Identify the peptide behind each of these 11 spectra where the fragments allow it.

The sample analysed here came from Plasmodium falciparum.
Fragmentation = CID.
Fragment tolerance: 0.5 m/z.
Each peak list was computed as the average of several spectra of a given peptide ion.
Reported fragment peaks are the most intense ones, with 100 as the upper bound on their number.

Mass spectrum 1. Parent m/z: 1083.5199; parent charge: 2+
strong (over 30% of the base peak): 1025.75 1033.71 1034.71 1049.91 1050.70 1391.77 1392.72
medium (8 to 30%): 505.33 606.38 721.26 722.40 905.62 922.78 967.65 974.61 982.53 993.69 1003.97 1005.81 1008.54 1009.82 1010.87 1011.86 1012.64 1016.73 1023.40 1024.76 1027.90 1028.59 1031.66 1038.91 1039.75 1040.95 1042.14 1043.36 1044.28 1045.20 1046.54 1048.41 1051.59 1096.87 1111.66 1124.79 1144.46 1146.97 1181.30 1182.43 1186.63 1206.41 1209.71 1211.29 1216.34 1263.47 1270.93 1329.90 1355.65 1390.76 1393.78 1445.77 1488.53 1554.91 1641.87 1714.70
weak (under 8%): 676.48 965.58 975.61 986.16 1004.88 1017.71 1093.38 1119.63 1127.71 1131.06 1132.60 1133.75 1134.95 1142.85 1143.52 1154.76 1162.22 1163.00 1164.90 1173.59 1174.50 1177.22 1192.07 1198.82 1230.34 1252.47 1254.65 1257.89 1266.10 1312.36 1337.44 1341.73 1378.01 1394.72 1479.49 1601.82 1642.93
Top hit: APGIILLDEATS(+79.97)ALDTSNER [low]; else APGIILLDEAT(+79.97)SALDTSNER [low]
The doubt is over which residue is modified.
Annotated peaks for the first candidate:
y4: 505.33
y5: 606.38
y6: 721.26
y6 iso1: 722.40
y8 or y16-H2O 2+: 905.62
a10: 965.58
y9-H3PO4: 974.61
b10: 993.69
y10: 1173.59
y13-H3PO4: 1390.76
b14: 1445.77
y13: 1488.53
y14: 1601.82
y15: 1714.70

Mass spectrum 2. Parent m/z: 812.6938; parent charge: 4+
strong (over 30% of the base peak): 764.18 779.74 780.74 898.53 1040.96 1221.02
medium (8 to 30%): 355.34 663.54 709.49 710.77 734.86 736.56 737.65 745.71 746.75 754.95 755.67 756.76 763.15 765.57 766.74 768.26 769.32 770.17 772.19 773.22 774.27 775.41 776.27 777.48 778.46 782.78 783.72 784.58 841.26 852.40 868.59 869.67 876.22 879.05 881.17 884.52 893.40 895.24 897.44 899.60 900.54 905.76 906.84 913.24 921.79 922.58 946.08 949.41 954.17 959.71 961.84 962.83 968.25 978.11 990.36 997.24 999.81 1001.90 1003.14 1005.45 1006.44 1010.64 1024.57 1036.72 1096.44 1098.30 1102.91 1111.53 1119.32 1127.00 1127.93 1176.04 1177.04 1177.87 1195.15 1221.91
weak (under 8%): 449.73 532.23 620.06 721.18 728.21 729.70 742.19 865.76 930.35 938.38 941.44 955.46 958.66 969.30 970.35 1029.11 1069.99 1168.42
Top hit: KNEISHVSTGGGASLELLEGKELPGVLALSNK [very high]
Mods: none | Intensity explained: 22% | Protein: Phosphoglycerate kinase (PGK, P27362) | Stretches of unproven order: K1-H6, S8-G10, G12-A13, S14-L15, E16-L18, E19-E22, P24-L27, A28-K32
Annotated peaks:
y9 2+: 449.73
y5: 532.23
b13 2+: 620.06
b14 2+ or y13 2+: 663.54
b6: 709.49
y14 2+: 728.21
y16 2+ or b17 2+: 841.26
b18 2+: 897.44
y9: 898.53
y9 iso1: 899.60
y17 2+: 905.76
y20 2+ or y31 3+: 1040.96
y21 2+: 1069.99
y22 2+: 1098.30
b22 2+: 1119.32
y25 2+: 1221.02

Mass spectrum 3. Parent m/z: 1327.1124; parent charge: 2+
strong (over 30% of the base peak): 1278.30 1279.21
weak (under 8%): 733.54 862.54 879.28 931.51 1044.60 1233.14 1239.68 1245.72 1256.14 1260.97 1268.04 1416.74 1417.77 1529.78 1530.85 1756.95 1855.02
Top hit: NNDILNDNILNEELS(+79.97)EGEMIKR [high]
Mods: phosphorylation on S15 | Intensity explained: 75% | Stretches of unproven order: N1-S15, G17-R22
Annotated peaks:
y6: 733.54
y7: 862.54
y8-H3PO4: 931.51
y9-H3PO4: 1044.60
y21-H2O 2+: 1260.97
precursor-H3PO4 2+: 1278.30
y12-H3PO4: 1416.74
y12-H3PO4 iso1: 1417.77
y13-H3PO4: 1529.78
y13-H3PO4 iso1: 1530.85
y15-H3PO4: 1756.95

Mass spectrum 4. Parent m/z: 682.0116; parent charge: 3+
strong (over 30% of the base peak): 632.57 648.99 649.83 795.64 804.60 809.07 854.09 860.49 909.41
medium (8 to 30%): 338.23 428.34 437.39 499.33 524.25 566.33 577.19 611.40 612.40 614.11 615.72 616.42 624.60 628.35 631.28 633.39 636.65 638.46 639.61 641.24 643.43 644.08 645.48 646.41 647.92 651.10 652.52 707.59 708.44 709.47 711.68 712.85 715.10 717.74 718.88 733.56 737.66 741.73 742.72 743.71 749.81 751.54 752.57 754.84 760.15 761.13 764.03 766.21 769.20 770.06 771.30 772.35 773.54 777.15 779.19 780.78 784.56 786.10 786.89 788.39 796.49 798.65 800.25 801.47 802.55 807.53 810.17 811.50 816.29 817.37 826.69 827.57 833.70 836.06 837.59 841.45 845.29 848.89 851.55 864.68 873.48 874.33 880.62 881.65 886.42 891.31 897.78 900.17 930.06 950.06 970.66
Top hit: Q(-17.03)LIVSNASC(+57.02)TTNC(+57.02)LAPLAK [very high]
Mods: cyclisation to pyroglutamate on Q1, carbamidomethylation on C9 and carbamidomethylation on C13 | Intensity explained: 22% | Stretches of unproven order: Q1-I3, S8-T11, P16-K19
Annotated peaks:
b3: 338.23
y4: 428.34
b4: 437.39
y5: 499.33
b5: 524.25
y6: 612.40
b6: 638.46
b7: 709.47
y14 2+: 761.13
y7: 772.35
y15 2+: 804.60
b15 2+: 809.07
y16 2+: 854.09
y8: 886.42

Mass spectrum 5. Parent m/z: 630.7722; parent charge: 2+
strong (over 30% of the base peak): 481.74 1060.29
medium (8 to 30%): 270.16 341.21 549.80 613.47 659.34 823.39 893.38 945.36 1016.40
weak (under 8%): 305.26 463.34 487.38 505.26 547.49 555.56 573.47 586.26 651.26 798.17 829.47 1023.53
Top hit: SLS(+79.97)AYM(+15.99)FFAK [high]; else S(+79.97)LSAYM(+15.99)FFAK [very low]
The doubt is over which residue is modified.
Mods: phosphorylation on S3 and oxidation on M6 | Intensity explained: 75% | Stretches of unproven order: S1-L2, A4-Y5, M6-K10
Annotated peaks for the first candidate:
b3-H3PO4: 270.16
b4-H3PO4: 341.21
y8-H3PO4 2+: 481.74
b6-H3PO4: 651.26
y5: 659.34
b7-H3PO4: 798.17
y7: 893.38
b8-H3PO4: 945.36
b9-H3PO4: 1016.40
y8: 1060.29

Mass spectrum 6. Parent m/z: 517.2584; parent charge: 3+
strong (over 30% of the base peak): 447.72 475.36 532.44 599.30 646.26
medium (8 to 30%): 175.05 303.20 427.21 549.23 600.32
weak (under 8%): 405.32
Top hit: TTPSVVAFTNDNQR [high]
Mods: none | Intensity explained: 41% | Stretches of unproven order: T1-A7, F8-T9, D11-N12
Annotated peaks:
y1: 175.05
y2: 303.20
y7 2+: 447.72
y4: 532.44
y5: 646.26

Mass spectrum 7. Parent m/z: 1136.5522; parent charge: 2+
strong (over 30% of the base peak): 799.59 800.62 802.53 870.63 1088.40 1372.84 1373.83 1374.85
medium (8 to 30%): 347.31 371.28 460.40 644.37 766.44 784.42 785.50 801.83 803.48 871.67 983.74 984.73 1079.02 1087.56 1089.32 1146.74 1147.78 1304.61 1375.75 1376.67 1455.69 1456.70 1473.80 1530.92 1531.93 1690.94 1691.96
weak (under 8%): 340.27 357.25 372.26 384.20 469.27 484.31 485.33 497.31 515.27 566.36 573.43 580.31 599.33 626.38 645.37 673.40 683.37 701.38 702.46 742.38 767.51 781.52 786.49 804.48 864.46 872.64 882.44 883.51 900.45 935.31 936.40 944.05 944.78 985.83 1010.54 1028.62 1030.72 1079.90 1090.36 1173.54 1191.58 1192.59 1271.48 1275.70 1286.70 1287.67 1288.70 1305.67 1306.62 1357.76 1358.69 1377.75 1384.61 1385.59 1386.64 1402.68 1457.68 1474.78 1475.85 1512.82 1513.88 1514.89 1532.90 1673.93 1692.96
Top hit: TWT(+79.97)LC(+57.02)GTPEYLAPEIILSK [moderate]; else T(+79.97)WTLC(+57.02)GTPEYLAPEIILSK [very low]
The doubt is over which residue is modified.
Annotated peaks for the first candidate:
y3: 347.31
b3-H3PO4: 371.28
b3-H3PO4 iso1: 372.26
y4: 460.40
b3: 469.27
b4-H3PO4: 484.31
y5: 573.43
b5-H3PO4: 644.37
b5-H3PO4 iso1: 645.37
b6-H3PO4: 701.38
b5: 742.38
y7-H2O: 781.52
y7: 799.59
y7 iso1: 800.62
b7-H3PO4: 802.53
b7-H3PO4 iso1: 803.48
y8: 870.63
y8 iso1: 871.67
b7-H2O: 882.44
b7-H2O iso1: 883.51
b7: 900.45
y17-H3PO4 2+: 944.05
y9: 983.74
y9 iso1: 984.73
b9-H3PO4: 1028.62
precursor-H3PO4 2+: 1087.56
y10: 1146.74
y10 iso1: 1147.78
b10-H3PO4: 1191.58
b10-H3PO4 iso1: 1192.59
b10-H2O: 1271.48
b11-H3PO4: 1304.61
b11-H3PO4 iso1: 1305.67
y12: 1372.84
y12 iso1: 1373.83
b11-H2O: 1384.61
b11: 1402.68
b12-H2O: 1455.69
y13 or b12: 1473.80
y14-H2O: 1512.82
y14: 1530.92
y14 iso1: 1531.93
y15-NH3: 1673.93
y15: 1690.94
y15 iso1: 1691.96

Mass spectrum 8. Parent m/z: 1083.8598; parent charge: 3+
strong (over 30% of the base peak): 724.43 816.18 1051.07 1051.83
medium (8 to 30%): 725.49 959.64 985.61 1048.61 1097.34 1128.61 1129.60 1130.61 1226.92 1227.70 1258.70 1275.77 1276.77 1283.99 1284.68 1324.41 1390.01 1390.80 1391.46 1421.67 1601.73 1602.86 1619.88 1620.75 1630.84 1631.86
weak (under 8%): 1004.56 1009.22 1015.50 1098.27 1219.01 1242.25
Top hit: TTGIVLDSGDGVS(+79.97)HTVPIYEGYALPHAIMR [low]; else TTGIVLDSGDGVSHT(+79.97)VPIYEGYALPHAIMR [very low]; else TTGIVLDS(+79.97)GDGVSHTVPIYEGYALPHAIMR [very low]
The doubt is over which residue is modified.
Annotated peaks for the first candidate:
y6: 724.43
y6 iso1: 725.49
y14 2+: 816.18
b10: 959.64
precursor-H3PO4 3+: 1051.07
y10: 1128.61
y10 iso1: 1129.60
y23-H3PO4 2+: 1226.92
y23 2+: 1275.77
y25 2+: 1390.01
b16-H2O: 1601.73
b16-H2O iso1: 1602.86
b16: 1619.88
y14: 1630.84
y14 iso1: 1631.86

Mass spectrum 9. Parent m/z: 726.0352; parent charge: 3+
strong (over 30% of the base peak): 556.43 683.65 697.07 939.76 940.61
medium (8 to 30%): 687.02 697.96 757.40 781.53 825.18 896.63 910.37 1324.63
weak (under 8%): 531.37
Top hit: AGVAGDDAPRS(+79.97)VFPSIVGRPK [very low]; else AGVAGDDAPRSVFPS(+79.97)IVGRPK [very low]
The doubt is over which residue is modified.
Annotated peaks for the first candidate:
y5: 556.43
y19 3+: 683.65
b10: 910.37
y17 2+: 939.76
y12-H3PO4: 1324.63

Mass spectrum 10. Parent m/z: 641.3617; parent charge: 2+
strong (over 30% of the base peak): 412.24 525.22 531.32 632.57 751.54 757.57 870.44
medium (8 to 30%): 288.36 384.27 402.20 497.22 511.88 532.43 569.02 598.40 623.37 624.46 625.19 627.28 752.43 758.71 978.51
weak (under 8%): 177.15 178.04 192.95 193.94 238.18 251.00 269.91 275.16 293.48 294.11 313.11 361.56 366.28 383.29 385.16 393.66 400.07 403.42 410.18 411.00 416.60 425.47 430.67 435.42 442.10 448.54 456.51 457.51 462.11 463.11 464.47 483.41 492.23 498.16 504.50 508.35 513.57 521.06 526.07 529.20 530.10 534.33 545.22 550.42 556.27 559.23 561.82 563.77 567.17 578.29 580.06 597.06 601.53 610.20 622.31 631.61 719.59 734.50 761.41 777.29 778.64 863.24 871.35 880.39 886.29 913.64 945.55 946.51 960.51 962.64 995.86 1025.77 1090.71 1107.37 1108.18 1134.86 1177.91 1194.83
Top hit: E(-18.01)NSVILLENLR [very high]
Mods: cyclisation to pyroglutamate on E1 | Intensity explained: 62% | Protein: Phosphoglycerate kinase (PGK, P27362) | Stretches of unproven order: E1-S3, L10-R11
Annotated peaks:
y2: 288.36
b3: 313.11
y3-H2O or a4: 384.27
y3: 402.20
b4: 412.24
a5: 497.22
b5-NH3: 508.35
b5: 525.22
b5 iso1: 526.07
y4: 531.32
y4 iso1: 532.43
y5-NH3: 627.28
precursor-H2O 2+: 632.57
b7-NH3: 734.50
b7: 751.54
b7 iso1: 752.43
y6: 757.57
y6 iso1: 758.71
y7: 870.44
y7 iso1: 871.35
b8: 880.39

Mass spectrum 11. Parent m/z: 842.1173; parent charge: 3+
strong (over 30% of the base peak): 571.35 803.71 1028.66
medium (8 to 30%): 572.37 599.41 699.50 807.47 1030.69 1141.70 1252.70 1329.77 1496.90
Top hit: AQELRPNC(+57.02)LLGMLLDTKGPEIR [high]
Mods: carbamidomethylation on C8 | Intensity explained: 77% | Stretches of unproven order: A1-L10, L14-T16, G18-R22
Annotated peaks:
y5: 571.35
y5 iso1: 572.37
y6: 699.50
y9: 1028.66
y10: 1141.70
b11: 1252.70
y12: 1329.77
b13: 1496.90